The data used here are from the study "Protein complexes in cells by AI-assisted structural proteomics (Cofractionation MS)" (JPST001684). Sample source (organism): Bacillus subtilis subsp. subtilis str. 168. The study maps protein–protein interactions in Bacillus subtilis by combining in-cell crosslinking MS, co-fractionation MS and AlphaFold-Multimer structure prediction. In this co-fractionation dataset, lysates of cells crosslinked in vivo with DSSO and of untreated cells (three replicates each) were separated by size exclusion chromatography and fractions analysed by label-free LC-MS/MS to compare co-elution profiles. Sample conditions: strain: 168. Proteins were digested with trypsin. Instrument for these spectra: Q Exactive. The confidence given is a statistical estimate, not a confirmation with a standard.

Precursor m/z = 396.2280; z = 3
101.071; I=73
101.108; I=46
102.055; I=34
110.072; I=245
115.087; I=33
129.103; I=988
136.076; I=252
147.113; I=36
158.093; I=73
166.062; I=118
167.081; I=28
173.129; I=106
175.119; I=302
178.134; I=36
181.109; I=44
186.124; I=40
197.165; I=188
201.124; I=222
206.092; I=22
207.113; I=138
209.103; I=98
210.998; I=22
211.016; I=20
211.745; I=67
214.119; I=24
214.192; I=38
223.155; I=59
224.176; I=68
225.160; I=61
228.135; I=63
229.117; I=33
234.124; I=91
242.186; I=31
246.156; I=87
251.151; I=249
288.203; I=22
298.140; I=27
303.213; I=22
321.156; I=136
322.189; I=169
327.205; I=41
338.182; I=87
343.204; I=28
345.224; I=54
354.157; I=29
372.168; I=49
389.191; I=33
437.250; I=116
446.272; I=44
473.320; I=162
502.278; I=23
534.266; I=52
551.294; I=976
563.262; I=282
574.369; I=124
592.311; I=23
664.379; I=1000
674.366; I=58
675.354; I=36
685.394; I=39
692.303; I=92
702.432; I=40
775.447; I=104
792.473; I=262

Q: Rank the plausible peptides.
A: LHAYQTGLRK [high]

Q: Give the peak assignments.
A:
mz,ion
101.071,imm. Q
101.108,imm. K
110.072,imm. H
129.103,y1-H2O
136.076,imm. Y
147.113,y1
223.155,a2
234.124,b4-H2O++
251.151,b2
303.213,y2
322.189,b3
343.204,y6-NH3++
473.320,y4
574.369,y5
685.394,y6-NH3
702.432,y6

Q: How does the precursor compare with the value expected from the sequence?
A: Theory gives m/z 396.2279; the error is then +0.3 ppm.

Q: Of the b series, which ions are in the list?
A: b2 and b3.

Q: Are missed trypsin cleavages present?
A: After R9; 1 in total.